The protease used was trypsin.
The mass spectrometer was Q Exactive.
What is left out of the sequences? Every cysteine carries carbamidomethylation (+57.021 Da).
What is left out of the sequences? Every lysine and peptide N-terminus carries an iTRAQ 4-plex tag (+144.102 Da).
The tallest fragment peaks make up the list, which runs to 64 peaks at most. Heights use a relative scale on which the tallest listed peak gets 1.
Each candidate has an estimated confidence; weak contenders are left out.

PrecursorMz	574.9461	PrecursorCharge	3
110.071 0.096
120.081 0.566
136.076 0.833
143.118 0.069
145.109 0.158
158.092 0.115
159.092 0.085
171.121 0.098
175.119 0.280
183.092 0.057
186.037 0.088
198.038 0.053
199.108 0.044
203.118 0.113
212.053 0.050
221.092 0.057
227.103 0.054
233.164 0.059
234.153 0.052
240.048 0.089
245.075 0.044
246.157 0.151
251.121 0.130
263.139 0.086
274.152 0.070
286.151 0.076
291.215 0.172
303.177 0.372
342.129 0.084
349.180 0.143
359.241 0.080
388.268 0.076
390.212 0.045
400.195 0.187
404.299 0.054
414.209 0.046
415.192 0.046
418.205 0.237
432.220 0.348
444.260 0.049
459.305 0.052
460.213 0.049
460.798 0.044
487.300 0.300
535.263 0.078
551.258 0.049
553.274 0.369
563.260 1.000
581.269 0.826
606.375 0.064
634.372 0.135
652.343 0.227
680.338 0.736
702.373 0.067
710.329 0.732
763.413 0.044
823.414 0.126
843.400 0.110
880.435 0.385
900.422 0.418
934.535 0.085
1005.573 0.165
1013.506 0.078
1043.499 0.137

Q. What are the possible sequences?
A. EGSYVYGLFMEGAR (prob. 0.99)

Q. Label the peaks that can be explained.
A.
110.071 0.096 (?)
120.081 0.566 (imm F)
136.076 0.833 (imm Y)
143.118 0.069 (?)
145.109 0.158 (intact tag)
158.092 0.115 (y1-NH3+)
159.092 0.085 (?)
171.121 0.098 (?)
175.119 0.280 (y1+)
183.092 0.057 (?)
186.037 0.088 (?)
198.038 0.053 (?)
199.108 0.044 (?)
203.118 0.113 (?)
212.053 0.050 (?)
221.092 0.057 (int(YG))
227.103 0.054 (?)
233.164 0.059 (?)
234.153 0.052 (?)
240.048 0.089 (?)
245.075 0.044 (?)
246.157 0.151 (y2+)
251.121 0.130 (?)
263.139 0.086 (int(YV))
274.152 0.070 (b1+)
286.151 0.076 (y3-NH3+)
291.215 0.172 (?)
303.177 0.372 (y3+)
342.129 0.084 (?)
349.180 0.143 (?)
359.241 0.080 (?)
388.268 0.076 (?)
390.212 0.045 (a3+)
400.195 0.187 (b3-H2O+)
404.299 0.054 (?)
414.209 0.046 (y4-H2O+)
415.192 0.046 (y4-NH3+)
418.205 0.237 (b3+)
432.220 0.348 (y4+)
444.260 0.049 (?)
459.305 0.052 (?)
460.213 0.049 (?)
460.798 0.044 (?)
487.300 0.300 (?)
535.263 0.078 (?)
551.258 0.049 (?)
553.274 0.369 (a4+)
563.260 1.000 (y5+)
581.269 0.826 (b4+)
606.375 0.064 (?)
634.372 0.135 (?)
652.343 0.227 (a5+)
680.338 0.736 (b5+)
702.373 0.067 (?)
710.329 0.732 (y6+)
763.413 0.044 (?)
823.414 0.126 (y7+)
843.400 0.110 (b6+)
880.435 0.385 (y8+)
900.422 0.418 (b7+)
934.535 0.085 (?)
1005.573 0.165 (?)
1013.506 0.078 (b8+)
1043.499 0.137 (y9+)

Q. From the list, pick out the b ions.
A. b1, b3, b4, b5, b6, b7 and b8.

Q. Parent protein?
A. Dynein axonemal heavy chain 17 (Dnah17, Q69Z23), residues 4389 to 4402.